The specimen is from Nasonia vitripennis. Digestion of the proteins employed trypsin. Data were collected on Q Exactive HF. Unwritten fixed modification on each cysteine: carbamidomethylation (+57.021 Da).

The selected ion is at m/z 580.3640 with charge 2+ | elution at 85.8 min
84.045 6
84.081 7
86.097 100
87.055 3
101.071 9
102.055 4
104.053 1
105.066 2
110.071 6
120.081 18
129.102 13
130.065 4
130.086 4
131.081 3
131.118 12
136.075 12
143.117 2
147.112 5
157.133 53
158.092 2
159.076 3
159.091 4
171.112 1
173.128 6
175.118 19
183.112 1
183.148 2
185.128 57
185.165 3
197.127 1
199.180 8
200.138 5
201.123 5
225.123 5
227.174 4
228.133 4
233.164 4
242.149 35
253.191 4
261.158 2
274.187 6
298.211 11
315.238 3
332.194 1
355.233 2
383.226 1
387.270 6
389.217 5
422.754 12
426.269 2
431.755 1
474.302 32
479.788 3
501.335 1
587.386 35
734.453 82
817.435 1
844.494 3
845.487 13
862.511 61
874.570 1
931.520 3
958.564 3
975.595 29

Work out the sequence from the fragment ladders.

The precursor's neutral mass is 1158.713 Da, given m/z 580.3640 and charge 2+.

Here is the y series, read from the C-terminus and starting from water plus a proton (19.018):
y1 175.118: +156.100 = R
y2 274.187: +99.069 = V
y3 387.270: +113.083 = L/I
y4 474.302: +87.032 = S
y5 587.386: +113.084 = L/I
y6 734.453: +147.067 = F
y7 862.511: +128.058 = Q
y8 975.595: +113.084 = L/I
Step from the last y ion to MH+: 184.13 = a gap that may be A + L/I (this step gives no order)

In the b series, reading runs from the N-terminus and begins at a proton (1.007):
b2 185.128: +184.121 = a gap that may be A + L/I (this step gives no order)
b3 298.211: +113.083 = L/I
b4 426.269: +128.058 = Q

These steps get as far as <184.121>LQFLSLVR, leaving the gaps open. Leu and Ile weigh the same, so both are written L.

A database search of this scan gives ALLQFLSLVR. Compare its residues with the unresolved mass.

AL weighs 184.121, for the gap of 184.121.
Total: 1158.712 Da calculated, 1158.713 Da from the precursor.

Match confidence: secure, 99%
Labelled peaks:
mz,ion
175.118,y(1)+
274.187,y(2)+
387.270,y(3)+
474.302,y(4)+
587.386,y(5)+
734.453,y(6)+
862.511,y(7)+
431.755,y(7)++
975.595,y(8)+
185.128,b(2)+
298.211,b(3)+
426.269,b(4)+
158.092,y(1)-NH3+
844.494,y(7)-H2O+
845.487,y(7)-NH3+
422.754,y(7)-H2O++
958.564,y(8)-NH3+
479.788,y(8)-NH3++
157.133,a(2)+
173.128,int LS-CO
183.112,int LS-H2O
199.180,int LL-CO
201.123,int LS
227.174,int LL
233.164,int FL-CO
242.149,int LQ
261.158,int FL
355.233,int LLQ
389.217,int LQF
84.045,Q-NH3 immonium
86.097,L/I immonium
101.071,Q immonium
120.081,F immonium